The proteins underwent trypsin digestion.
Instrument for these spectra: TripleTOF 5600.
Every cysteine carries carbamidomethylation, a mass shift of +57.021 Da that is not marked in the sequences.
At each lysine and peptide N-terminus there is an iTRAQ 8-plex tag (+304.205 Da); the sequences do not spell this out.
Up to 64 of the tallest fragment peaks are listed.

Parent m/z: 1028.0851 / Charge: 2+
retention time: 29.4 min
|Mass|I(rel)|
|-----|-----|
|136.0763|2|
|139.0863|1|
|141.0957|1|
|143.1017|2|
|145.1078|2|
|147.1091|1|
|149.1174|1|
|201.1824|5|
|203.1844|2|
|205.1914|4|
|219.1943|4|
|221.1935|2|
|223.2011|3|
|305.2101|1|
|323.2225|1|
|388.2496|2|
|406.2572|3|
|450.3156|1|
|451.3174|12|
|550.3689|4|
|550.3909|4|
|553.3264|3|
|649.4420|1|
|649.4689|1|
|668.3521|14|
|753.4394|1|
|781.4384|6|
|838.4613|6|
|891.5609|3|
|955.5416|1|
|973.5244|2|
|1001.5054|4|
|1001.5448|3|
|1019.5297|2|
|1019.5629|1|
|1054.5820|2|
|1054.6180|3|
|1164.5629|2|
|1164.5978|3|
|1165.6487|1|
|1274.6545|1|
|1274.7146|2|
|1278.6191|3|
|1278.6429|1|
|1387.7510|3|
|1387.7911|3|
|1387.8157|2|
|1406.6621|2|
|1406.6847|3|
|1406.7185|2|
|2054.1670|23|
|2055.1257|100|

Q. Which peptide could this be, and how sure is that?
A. TFDLGYYNQVVK (confidence 99%)

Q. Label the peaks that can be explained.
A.
* 136.0763 = immonium Y
* 305.2101 = whole tag
* 406.2572 = b1
* 451.3174 = y1
* 550.3909 = y2
* 553.3264 = b2
* 649.4420 = y3
* 668.3521 = b3
* 753.4394 = a4
* 781.4384 = b4
* 838.4613 = b5
* 891.5609 = y5
* 973.5244 = a6
* 1001.5054 = b6
* 1019.5629 = parent-NH3 2+
* 1054.6180 = y6
* 1164.5978 = b7
* 1274.7146 = y8
* 1278.6191 = b8
* 1387.7911 = y9
* 1406.6847 = b9
* 2055.1257 = parent

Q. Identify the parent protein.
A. Peroxidase (Ahy_B08g093731, A0A444Y6R0), residues 251 to 262; number of other genes with the same peptide: 2.